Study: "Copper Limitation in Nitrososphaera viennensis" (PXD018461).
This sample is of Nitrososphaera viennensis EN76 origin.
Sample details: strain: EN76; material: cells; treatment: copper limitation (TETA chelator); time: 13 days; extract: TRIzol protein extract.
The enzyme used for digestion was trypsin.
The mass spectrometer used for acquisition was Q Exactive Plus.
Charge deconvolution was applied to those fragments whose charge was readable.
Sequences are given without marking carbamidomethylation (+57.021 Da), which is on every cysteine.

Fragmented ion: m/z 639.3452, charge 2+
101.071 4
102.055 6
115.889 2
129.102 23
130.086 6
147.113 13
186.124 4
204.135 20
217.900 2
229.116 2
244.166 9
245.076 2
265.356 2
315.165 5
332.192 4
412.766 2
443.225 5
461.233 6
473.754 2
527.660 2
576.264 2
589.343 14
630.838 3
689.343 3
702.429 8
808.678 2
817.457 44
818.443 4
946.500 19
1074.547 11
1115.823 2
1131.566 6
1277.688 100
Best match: RSVFVLDEQGK - 99%
Formula: C56H92N16O18 | Precursor error: -1.3 ppm | Bonds covered: 6 of 10 | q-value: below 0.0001 | Species: Nitrososphaera viennensis | Residues the ladder does not order: R1-V5
Identified fragments:
101.071 4 <imm. Q>
102.055 6 <imm. E>
115.889 2 <n/a>
129.102 23 <y1-H2O>
130.086 6 <y1-NH3>
147.113 13 <y1>
186.124 4 <y2-H2O>
204.135 20 <y2>
217.900 2 <n/a>
229.116 2 <int. LD>
244.166 9 <n/a>
245.076 2 <int. DE>
265.356 2 <n/a>
315.165 5 <y3-NH3>
332.192 4 <y3>
412.766 2 <n/a>
443.225 5 <y4-H2O>
461.233 6 <y4>
473.754 2 <b8++>
527.660 2 <n/a>
576.264 2 <y5>
589.343 14 <b5>
630.838 3 <precursor-NH3++>
689.343 3 <y6>
702.429 8 <b6>
808.678 2 <n/a>
817.457 44 <b7>
818.443 4 <n/a>
946.500 19 <b8>
1074.547 11 <b9>
1115.823 2 <n/a>
1131.566 6 <b10>
1277.688 100 <precursor>